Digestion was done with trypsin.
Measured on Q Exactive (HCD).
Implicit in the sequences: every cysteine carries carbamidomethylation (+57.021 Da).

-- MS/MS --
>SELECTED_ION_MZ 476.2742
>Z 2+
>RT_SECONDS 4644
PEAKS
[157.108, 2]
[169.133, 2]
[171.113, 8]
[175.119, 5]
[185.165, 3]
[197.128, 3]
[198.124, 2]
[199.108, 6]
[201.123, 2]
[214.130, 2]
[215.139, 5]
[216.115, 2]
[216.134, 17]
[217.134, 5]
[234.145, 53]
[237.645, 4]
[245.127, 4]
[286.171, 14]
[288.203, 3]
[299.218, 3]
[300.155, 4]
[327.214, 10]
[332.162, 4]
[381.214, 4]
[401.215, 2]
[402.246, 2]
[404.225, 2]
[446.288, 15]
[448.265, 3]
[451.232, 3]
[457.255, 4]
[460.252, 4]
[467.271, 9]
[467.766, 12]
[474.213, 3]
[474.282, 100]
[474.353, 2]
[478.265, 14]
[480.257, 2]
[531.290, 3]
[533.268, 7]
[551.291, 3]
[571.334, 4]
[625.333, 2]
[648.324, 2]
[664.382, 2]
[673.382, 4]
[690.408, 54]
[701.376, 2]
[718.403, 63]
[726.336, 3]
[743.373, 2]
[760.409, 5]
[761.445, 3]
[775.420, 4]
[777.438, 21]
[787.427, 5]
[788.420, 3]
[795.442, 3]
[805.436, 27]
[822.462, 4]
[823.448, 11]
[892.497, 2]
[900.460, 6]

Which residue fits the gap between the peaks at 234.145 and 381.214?
The step is 147.069; phenylalanine (F) has residue mass 147.068 and matches it.

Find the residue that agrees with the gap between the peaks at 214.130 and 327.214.
Subtraction gives 113.084, which matches the residue mass of leucine or isoleucine (L/I) (113.084).

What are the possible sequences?
1) RGIFPFSK [secure]

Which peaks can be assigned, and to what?
171.113 (internal-GI); 214.130 (b2); 216.134 (y2-H2O); 217.134 (internal-FP-CO); 234.145 (y2); 237.645 (b4++); 245.127 (internal-FP); 286.171 (b5++); 299.218 (a3); 327.214 (b3); 332.162 (internal-PFS); 381.214 (y3); 446.288 (a4); 457.255 (b4-NH3); 460.252 (y4-H2O); 467.271 (precursor-H2O++); 474.282 (b4); 478.265 (y4); 571.334 (b5); 625.333 (y5); 690.408 (a6); 701.376 (b6-NH3); 718.403 (b6); 777.438 (a7); 787.427 (b7-H2O); 795.442 (y7); 805.436 (b7)

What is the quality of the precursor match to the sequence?
Compared with the calculated m/z (476.2742), the error amounts to +0.1 ppm.

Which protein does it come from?
DNA-directed RNA polymerase subunit beta' (rpoC, O67763), residues 6 to 13.